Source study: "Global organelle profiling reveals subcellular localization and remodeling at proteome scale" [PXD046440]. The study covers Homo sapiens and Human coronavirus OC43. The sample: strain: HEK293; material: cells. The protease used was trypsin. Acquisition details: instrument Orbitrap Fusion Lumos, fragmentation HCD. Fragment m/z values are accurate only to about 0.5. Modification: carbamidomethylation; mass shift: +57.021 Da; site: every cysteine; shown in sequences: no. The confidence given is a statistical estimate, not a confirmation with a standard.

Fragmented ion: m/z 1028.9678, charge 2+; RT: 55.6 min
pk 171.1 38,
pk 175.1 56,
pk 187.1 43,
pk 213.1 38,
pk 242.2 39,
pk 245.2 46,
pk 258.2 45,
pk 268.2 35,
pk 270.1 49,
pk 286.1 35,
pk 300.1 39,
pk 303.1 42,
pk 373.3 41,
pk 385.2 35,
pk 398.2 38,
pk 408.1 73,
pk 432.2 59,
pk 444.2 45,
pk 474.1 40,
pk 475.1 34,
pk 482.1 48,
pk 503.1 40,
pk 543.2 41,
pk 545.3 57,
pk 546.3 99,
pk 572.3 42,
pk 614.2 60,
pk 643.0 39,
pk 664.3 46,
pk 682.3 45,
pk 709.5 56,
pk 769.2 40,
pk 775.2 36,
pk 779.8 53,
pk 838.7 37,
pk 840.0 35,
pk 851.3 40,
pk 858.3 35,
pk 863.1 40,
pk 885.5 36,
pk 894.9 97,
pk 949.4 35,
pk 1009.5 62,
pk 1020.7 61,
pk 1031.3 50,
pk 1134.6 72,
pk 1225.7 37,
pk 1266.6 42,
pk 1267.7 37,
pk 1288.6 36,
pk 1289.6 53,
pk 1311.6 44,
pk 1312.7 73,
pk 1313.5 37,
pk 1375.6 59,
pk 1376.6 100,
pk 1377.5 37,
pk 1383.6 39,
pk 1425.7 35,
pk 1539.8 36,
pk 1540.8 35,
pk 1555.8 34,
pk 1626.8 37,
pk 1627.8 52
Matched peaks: 175.1 [y1 +R] | 303.1 [y2 +Q] | 432.2 [y3 +E] | 545.3 [y4 +I] | 1288.6 [y10] | 1375.6 [y11 +S] | 270.1 [b3 +GPD] | 482.1 [b5 +PD] | 682.3 [b7 +SL] | 664.3 [b7-H2O] | 242.2 [a3]
Assignment: GPDPDSLSSQFM[Oxidation]AYIEQR, probability 98%
Mods: oxidation on M12 | Elemental formula: C88H133N23O32S | Theoretical neutral mass: 2055.9208 Da | Mass error: +0.1 ppm | Matched intensity: 18% | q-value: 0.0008 | Source protein: DISP complex protein LRCH3 (LRCH3, Q96II8) | Organism: Homo sapiens | Precursor neutral mass: 2055.921 Da